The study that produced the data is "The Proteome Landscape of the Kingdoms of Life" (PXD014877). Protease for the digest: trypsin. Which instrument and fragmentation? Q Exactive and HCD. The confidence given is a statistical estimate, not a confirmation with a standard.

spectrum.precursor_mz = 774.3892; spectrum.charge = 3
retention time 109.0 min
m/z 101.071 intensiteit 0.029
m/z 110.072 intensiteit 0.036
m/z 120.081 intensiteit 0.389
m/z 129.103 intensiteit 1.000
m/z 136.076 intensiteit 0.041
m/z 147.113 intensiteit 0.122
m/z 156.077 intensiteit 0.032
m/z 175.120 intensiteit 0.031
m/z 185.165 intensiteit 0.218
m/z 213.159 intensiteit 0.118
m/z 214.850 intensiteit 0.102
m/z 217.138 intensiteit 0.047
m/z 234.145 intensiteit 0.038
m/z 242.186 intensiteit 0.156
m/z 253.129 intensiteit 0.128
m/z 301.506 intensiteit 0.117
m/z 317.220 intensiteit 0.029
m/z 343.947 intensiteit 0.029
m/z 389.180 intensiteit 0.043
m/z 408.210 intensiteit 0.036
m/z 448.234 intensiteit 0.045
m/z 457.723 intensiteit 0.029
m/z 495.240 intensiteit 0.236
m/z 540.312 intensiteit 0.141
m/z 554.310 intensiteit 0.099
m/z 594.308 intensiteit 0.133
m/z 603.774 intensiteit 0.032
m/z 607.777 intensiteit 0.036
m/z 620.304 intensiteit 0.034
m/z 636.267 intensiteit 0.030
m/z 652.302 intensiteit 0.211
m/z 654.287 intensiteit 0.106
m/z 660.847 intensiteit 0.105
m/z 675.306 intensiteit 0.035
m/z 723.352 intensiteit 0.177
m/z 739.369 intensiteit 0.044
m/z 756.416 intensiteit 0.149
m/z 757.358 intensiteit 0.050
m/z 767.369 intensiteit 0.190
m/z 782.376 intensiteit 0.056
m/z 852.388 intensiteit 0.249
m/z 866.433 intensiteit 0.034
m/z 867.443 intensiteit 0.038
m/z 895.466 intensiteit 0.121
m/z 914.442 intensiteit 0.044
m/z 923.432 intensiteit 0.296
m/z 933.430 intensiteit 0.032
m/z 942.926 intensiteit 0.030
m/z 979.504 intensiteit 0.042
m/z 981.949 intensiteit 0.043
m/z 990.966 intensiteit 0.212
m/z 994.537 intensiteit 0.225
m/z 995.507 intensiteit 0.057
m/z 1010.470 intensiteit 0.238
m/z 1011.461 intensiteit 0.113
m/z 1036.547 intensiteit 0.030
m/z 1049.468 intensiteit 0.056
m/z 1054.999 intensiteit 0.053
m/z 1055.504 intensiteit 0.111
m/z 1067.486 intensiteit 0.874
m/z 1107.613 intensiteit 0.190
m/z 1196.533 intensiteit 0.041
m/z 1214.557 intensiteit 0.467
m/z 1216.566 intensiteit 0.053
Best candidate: VLKPPGGGSSNLFGSAEEVSSSSK
Estimated confidence: 0.99
PTMs: none
Theoretical neutral mass: 2320.1547 Da
Mass error: -3.8 ppm
Bonds covered: 14 of 23
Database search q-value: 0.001
Observed mass: 2320.146 Da
Peak identities:
129.103 y1-H2O
1067.486 y11
1214.557 y12
120.081 Imm-F
923.432 y9
852.388 y8
1010.470 y10
495.240 y5
994.537 b11
185.165 a2
990.966 y21++
1107.613 b12
723.352 y7
242.186 LK internal
594.308 y6
147.113 y1
213.159 b2
1055.504 y22++ M+1
554.310 b12++
1049.468 y11-H2O
1054.999 y22++
981.949 y21-H2O++
1196.533 y12-H2O
234.145 y2
408.210 y4
607.777 y12++
933.430 y20-H2O++